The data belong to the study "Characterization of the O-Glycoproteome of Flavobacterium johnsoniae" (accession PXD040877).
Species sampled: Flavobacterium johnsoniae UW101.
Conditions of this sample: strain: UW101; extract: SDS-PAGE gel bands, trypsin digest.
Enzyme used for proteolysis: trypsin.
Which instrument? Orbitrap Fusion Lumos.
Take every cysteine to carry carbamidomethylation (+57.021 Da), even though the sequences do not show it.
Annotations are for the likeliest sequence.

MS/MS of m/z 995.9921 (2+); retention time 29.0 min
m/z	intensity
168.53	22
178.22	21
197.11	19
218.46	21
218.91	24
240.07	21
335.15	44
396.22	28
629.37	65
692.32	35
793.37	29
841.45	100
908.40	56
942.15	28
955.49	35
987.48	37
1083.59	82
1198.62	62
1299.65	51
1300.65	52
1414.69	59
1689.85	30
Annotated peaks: 629.37 y6; 841.45 y8 +PD; 955.49 y9 +N; 1083.59 y10 +K; 1198.62 y11 +N[Deamidated]; 1299.65 y12 +T; 1414.69 y13 +D; 692.32 b6; 793.37 b7 +T; 908.40 b8 +N[Deamidated]; 987.48 precursor-NH3(2+); 1300.65 y12+i
Peptide: KGDYLDTN[Deamidated]KNPDVNLGAR
Certainty: very likely, 90%
PTMs: deamidation on N8 | Monoisotopic mass: 1989.9756 Da | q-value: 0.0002 | From protein: RagB/SusD domain protein (Fjoh_4815, A5FAF6) | Protein positions: 503-520 | Species: Flavobacterium johnsoniae